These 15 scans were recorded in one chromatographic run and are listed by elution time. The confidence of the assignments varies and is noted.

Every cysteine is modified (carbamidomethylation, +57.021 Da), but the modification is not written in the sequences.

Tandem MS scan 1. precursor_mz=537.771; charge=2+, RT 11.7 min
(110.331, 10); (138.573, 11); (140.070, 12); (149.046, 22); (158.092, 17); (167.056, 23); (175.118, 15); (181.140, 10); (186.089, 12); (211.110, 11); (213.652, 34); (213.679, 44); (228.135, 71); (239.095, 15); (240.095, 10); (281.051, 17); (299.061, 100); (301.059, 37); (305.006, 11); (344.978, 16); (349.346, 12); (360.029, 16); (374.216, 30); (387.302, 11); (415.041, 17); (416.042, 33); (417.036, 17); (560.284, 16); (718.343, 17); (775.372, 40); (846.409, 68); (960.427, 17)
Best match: no reliable match
Precursor neutral mass: 1073.527 Da

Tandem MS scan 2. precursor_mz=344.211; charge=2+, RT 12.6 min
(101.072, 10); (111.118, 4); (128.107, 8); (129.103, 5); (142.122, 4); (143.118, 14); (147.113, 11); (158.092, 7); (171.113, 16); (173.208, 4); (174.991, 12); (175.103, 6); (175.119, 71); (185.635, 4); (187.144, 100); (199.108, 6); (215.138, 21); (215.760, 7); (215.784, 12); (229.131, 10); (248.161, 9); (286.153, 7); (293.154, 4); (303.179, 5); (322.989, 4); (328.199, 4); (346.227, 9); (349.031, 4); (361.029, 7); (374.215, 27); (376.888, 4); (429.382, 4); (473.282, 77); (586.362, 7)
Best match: no peptide assigned
Precursor neutral mass: 686.407 Da

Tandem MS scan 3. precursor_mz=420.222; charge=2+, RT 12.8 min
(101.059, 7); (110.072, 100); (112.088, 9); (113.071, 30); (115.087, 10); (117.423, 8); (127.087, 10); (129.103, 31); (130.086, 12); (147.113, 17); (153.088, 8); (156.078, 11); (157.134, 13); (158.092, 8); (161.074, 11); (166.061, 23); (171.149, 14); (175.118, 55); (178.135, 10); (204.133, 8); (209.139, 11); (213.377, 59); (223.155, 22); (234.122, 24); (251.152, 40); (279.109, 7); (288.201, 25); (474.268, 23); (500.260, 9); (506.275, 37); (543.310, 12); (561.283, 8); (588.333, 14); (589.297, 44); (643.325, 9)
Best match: LHENAAGK - tentative, 50%
Precursor neutral mass: 838.429 Da
Marked peaks:
(101.059, 7) (unknown); (110.072, 100) (imm H); (112.088, 9) (unknown); (113.071, 30) (unknown); (115.087, 10) (unknown); (117.423, 8) (unknown); (127.087, 10) (unknown); (129.103, 31) (y1-H2O); (130.086, 12) (y1-NH3); (147.113, 17) (y1); (153.088, 8) (unknown); (156.078, 11) (unknown); (157.134, 13) (unknown); (158.092, 8) (unknown); (161.074, 11) (unknown); (166.061, 23) (unknown); (171.149, 14) (unknown); (175.118, 55) (unknown); (178.135, 10) (unknown); (204.133, 8) (y2); (209.139, 11) (unknown); (213.377, 59) (unknown); (223.155, 22) (a2); (234.122, 24) (unknown); (251.152, 40) (b2); (279.109, 7) (unknown); (288.201, 25) (unknown); (474.268, 23) (unknown); (500.260, 9) (unknown); (506.275, 37) (unknown); (543.310, 12) (unknown); (561.283, 8) (unknown); (588.333, 14) (unknown); (589.297, 44) (y6); (643.325, 9) (unknown)

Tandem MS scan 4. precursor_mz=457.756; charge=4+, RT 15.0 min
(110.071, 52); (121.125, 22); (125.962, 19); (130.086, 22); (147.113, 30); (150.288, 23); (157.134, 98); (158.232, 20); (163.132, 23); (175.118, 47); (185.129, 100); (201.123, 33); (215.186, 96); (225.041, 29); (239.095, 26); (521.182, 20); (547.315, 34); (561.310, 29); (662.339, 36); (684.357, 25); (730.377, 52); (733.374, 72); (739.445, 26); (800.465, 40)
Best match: no confident match
Precursor neutral mass: 1826.995 Da

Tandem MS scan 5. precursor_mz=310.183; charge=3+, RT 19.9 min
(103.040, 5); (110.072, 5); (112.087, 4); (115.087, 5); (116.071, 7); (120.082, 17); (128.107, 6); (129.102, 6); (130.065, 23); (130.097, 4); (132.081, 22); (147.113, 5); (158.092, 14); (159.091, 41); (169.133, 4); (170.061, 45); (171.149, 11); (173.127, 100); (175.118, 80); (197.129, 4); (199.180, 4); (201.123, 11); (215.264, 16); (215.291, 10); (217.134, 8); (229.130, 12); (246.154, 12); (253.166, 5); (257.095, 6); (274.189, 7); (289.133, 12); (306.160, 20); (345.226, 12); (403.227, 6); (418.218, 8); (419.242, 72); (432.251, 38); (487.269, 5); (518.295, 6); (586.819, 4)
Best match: none found
Precursor neutral mass: 927.527 Da

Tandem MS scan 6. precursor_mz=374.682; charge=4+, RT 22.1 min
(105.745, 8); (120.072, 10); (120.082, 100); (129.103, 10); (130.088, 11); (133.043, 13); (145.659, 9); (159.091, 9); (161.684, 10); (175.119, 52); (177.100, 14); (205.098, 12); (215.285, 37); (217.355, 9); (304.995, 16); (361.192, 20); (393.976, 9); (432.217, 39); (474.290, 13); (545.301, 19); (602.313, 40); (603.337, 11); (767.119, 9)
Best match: no confident match
Precursor neutral mass: 1494.699 Da

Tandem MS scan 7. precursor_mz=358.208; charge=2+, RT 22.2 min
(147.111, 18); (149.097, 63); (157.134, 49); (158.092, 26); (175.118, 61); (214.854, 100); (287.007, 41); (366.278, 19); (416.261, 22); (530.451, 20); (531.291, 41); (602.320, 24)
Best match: LADALGR - fairly confident, 90%
Monoisotopic mass: 714.4024 Da; Matched intensity: 46%; Backbone bonds with an ion: 4 of 6; Precursor neutral mass: 714.401 Da
Marked peaks:
(147.111, 18) (unknown); (149.097, 63) (unknown); (157.134, 49) (a2); (158.092, 26) (y1-NH3); (175.118, 61) (y1); (214.854, 100) (unknown); (287.007, 41) (unknown); (366.278, 19) (unknown); (416.261, 22) (y4); (530.451, 20) (unknown); (531.291, 41) (y5); (602.320, 24) (y6)

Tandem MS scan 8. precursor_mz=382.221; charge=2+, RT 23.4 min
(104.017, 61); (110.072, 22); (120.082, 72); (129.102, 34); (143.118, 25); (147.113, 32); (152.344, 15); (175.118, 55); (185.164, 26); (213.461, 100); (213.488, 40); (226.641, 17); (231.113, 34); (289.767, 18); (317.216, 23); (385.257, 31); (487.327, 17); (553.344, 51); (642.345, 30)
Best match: EFAVAVK - tentative, 45%
Precursor neutral mass: 762.427 Da
Marked peaks:
(104.017, 61) (unknown); (110.072, 22) (unknown); (120.082, 72) (imm F); (129.102, 34) (y1-H2O); (143.118, 25) (unknown); (147.113, 32) (y1); (152.344, 15) (unknown); (175.118, 55) (unknown); (185.164, 26) (unknown); (213.461, 100) (unknown); (213.488, 40) (unknown); (226.641, 17) (unknown); (231.113, 34) (unknown); (289.767, 18) (unknown); (317.216, 23) (y3); (385.257, 31) (unknown); (487.327, 17) (y5); (553.344, 51) (unknown); (642.345, 30) (unknown)

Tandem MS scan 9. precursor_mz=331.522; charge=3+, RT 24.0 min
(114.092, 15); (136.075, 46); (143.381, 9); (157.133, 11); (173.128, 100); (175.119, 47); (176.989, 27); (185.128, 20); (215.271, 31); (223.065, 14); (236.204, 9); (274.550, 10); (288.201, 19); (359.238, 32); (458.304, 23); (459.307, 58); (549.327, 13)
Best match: no peptide assigned
Precursor neutral mass: 991.544 Da

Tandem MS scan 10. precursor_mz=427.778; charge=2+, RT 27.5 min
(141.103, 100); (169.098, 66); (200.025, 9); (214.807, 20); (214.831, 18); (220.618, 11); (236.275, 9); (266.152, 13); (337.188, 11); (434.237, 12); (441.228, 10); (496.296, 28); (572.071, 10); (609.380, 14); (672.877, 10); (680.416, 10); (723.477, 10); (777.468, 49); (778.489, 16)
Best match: unidentified
Precursor neutral mass: 853.541 Da

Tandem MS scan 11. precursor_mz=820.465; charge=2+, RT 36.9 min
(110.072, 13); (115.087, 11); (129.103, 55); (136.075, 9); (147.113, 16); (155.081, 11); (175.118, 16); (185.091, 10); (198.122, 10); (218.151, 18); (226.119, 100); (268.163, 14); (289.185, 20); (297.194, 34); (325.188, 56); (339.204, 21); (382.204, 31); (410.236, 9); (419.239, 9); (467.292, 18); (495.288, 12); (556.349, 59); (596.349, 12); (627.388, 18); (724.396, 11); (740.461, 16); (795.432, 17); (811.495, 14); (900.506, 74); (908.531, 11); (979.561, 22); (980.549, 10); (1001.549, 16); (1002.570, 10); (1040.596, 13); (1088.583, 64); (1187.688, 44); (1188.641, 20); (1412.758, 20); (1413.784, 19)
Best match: no peptide assigned
Precursor neutral mass: 1638.915 Da

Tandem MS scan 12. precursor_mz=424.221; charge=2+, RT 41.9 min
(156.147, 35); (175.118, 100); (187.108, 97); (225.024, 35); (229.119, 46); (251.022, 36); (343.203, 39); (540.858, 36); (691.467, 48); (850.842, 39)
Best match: no peptide assigned
Precursor neutral mass: 846.427 Da

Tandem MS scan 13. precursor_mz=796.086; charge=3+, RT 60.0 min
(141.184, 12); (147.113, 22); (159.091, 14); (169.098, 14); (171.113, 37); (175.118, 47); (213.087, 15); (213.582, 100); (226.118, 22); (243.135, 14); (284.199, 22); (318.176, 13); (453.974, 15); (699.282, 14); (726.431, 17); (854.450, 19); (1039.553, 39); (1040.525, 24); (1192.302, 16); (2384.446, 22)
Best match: unassigned
Precursor neutral mass: 2385.236 Da

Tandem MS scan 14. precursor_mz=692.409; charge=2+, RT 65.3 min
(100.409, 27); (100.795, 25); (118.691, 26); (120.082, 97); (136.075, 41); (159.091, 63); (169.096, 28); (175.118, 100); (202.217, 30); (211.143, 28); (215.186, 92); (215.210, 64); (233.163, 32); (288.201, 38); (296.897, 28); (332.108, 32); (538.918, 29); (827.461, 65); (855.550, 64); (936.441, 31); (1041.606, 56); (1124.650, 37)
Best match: none found
Precursor neutral mass: 1382.803 Da

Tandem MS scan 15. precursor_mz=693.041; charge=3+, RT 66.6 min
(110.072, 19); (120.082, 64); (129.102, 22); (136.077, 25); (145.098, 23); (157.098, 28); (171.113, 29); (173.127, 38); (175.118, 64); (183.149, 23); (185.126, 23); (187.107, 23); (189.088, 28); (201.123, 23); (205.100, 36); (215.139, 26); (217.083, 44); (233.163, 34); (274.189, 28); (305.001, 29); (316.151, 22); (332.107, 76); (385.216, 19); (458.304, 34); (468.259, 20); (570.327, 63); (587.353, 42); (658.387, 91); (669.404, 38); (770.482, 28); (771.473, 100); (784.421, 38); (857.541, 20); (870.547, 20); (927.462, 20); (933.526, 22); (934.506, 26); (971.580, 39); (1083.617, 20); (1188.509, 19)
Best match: not identified
Precursor neutral mass: 2076.101 Da

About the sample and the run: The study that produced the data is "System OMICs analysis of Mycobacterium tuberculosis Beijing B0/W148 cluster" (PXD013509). The analysed material came from Mycobacterium tuberculosis. Proteogenomic and multi-omics characterisation of Mycobacterium tuberculosis strain RUS_B0, a representative of the Beijing B0/W148 cluster, compared with reference strain H37Rv. Label-free proteomics of cultured cells was combined with genome and RNA-seq data to find expression differences, correct gene start sites and identify new genes; the H37Rv proteome came from a separate dataset. Conditions of this sample: material: cells; medium: Middlebrook 7H9 with OADC; extract: whole-cell lysate, in-gel trypsin digest. Protein cleavage by trypsin. MS/MS acquired on Q Exactive.